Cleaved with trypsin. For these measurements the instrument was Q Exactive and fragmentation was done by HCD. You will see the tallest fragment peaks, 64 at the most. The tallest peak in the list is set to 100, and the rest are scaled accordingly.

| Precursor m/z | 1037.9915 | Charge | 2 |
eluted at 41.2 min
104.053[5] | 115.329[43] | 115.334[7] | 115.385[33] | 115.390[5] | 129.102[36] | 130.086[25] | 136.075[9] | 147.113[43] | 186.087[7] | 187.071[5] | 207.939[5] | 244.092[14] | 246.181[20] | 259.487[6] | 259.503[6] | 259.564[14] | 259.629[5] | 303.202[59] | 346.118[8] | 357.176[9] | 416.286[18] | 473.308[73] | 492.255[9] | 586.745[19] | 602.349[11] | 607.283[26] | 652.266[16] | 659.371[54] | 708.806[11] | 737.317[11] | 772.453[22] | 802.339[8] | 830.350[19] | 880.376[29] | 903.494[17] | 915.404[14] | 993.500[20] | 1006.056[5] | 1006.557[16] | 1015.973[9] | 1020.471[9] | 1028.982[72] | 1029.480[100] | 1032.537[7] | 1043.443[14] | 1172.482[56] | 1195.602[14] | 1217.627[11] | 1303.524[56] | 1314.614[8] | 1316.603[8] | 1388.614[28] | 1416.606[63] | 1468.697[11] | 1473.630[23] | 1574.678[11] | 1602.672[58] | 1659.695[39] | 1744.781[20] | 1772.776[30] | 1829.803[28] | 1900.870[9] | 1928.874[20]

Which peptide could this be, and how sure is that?
RTGYESGEYEMLGEGLGVK - 99%

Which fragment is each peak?
104.05: immonium M; 129.10: y1-H2O; 130.09: y1-NH3; 136.08: immonium Y; 147.11: y1; 187.07: int(GE); 244.09: int(GEG); 246.18: y2; 303.20: y3; 357.18: int(LGEG); 416.29: y4; 473.31: y5; 586.75: b10^2; 602.35: y6; 607.28: b5; 652.27: b11^2; 659.37: y7; 708.81: b12^2; 737.32: b13^2; 772.45: y8; 830.35: b15^2; 880.38: b8; 903.49: y9; 915.40: b17^2; 1028.98: precursor-H2O^2; 1029.48: precursor-NH3^2; 1032.54: y10; 1043.44: b9; 1172.48: b10; 1195.60: y11; 1303.52: b11; 1388.61: a12; 1416.61: b12; 1468.70: y14; 1473.63: b13; 1574.68: a14; 1602.67: b14; 1659.70: b15; 1744.78: a16; 1772.78: b16; 1829.80: b17; 1900.87: y18-H2O; 1928.87: b18

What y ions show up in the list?
y1, y2, y3, y4, y5, y6, y7, y8, y9, y10, y11 and y14.

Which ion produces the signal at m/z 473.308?
The ion observed at m/z 473.308 is y5. It represents the last 5 residues (GLGVK), charge 1+.